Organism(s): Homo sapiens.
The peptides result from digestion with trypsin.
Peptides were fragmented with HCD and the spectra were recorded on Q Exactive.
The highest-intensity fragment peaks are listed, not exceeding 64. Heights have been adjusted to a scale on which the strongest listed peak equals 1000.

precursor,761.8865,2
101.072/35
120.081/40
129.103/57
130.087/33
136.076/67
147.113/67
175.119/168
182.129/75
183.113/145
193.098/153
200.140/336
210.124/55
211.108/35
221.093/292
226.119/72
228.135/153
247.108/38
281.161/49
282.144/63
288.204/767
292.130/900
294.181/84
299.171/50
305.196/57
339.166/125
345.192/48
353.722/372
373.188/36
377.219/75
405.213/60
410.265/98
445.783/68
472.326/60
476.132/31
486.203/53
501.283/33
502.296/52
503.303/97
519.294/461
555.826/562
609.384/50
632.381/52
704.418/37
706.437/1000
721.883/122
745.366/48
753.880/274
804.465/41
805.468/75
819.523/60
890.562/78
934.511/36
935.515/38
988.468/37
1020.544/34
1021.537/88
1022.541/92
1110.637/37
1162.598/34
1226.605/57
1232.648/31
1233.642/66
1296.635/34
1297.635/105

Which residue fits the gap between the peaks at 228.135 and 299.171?
The step is 71.036; alanine (A) has residue mass 71.037 and matches it.

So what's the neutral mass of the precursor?
That works out to 1521.758 Da: (m/z − 1.00728) × 2.

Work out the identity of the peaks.
  147.113 y1 +K
  294.181 y2 +F
  519.294 y5 +PGA
  632.381 y6 +L
  804.465 y8 +TA
  1020.544 y10 +SE
  228.135 b2 +QV
  299.171 b3 +A
  129.103 y1-H2O
  130.087 y1-NH3
  405.213 y4-NH3
  210.124 b2-H2O
  211.108 b2-NH3
  281.161 b3-H2O
  282.144 b3-NH3
  339.166 b4-NH3
  486.203 b5-NH3
  101.072 a1
  200.140 a2
  226.119 int(PGA)
  373.188 int(PGAF)
  120.081 imm F

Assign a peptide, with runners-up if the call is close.
1. QVAGM[Oxidation]SETALPGAFK [0.99]

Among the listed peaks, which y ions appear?
y1, y2, y5, y6, y8 and y10.

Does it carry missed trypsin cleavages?
The peptide contains none.